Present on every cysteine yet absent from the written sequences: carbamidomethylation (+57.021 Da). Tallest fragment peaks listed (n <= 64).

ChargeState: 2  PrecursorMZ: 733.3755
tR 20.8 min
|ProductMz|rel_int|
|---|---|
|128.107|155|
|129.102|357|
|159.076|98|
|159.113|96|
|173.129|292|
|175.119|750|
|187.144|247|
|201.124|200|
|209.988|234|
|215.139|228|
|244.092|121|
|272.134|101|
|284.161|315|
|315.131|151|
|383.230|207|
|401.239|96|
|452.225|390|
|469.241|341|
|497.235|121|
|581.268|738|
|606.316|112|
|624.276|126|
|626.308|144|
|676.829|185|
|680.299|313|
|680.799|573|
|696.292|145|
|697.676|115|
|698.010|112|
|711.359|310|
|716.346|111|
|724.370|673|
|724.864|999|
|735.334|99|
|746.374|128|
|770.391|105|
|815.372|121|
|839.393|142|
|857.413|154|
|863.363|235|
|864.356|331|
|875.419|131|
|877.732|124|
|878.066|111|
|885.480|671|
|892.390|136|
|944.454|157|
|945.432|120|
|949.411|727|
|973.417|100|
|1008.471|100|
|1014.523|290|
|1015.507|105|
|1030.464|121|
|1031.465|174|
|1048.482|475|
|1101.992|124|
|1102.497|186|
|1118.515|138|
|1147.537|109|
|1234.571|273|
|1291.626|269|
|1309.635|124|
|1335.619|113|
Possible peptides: {"ITSVVGGRDEYNR": "near certain"}
Mass error: +3.0 ppm
Explained intensity: 53%
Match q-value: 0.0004
Protein: Brf1p family coiled coil protein (TGGT1_232440, A0A125YMJ3)
Location: 56-68
Annotated peaks:
y(1)	175.12
y(3)	452.23
y(4)	581.27
y(5)	696.29
y(11)^2	626.31
y(12)^2	676.83
b(2)	215.14
b(4)	401.24
b(9)	885.48
b(10)	1014.52
b(12)	1291.63
y(2)-17	272.13
y(7)-17	892.39
y(8)-17	949.41
y(9)-17	1048.48
y(11)-17	1234.57
y(12)-17	1335.62
b(3)-18	284.16
b(4)-18	383.23
a(2)	187.14
prec-18^2	724.37
prec-17^2	724.86

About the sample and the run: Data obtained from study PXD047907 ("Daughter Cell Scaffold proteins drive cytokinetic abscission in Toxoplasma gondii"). Organism(s): Toxoplasma gondii GT1. Sample details: material: tachyzoites. Enzymatic digestion was performed using trypsin. For these measurements the instrument was Q Exactive.